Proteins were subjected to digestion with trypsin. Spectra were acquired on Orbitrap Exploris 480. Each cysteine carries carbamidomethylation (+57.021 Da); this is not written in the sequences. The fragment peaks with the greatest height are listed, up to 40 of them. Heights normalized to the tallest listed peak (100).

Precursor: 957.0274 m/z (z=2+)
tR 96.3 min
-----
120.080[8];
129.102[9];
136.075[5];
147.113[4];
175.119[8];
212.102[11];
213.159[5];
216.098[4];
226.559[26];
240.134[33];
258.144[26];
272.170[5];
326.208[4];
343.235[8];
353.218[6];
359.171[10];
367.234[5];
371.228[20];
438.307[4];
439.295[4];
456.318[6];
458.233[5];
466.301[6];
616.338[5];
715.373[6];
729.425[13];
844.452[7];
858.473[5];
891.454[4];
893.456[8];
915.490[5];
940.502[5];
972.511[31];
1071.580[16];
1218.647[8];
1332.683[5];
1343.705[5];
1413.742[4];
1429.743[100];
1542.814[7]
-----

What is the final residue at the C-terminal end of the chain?
It is arginine (R).

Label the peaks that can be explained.
175.119: y1, 616.338: y5, 729.425: y6, 844.452: y7, 915.490: y8, 972.511: y9, 1071.580: y10, 1218.647: y11, 1332.683: y12, 1429.743: y13, 715.373: y13++, 1542.814: y14, 258.144: b3, 371.228: b4, 240.134: b3-H2O, 353.218: b4-H2O, 466.301: b5-H2O, 343.235: a4, 212.102: int PN, 213.159: int VL, 359.171: int PNF, 120.080: immonium F

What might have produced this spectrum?
GTVLLPNFVGADIQIAER, 99%

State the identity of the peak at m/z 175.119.
The peak at m/z 175.119 belongs to y1, i.e. the last residue (R), charge 1+.

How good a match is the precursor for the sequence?
Calc. m/z 957.0282, error -0.8 ppm.

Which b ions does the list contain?
b3 and b4.

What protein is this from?
PASTA domain-containing protein (Ferpe_1940, H9UEP6), residues 56 to 73.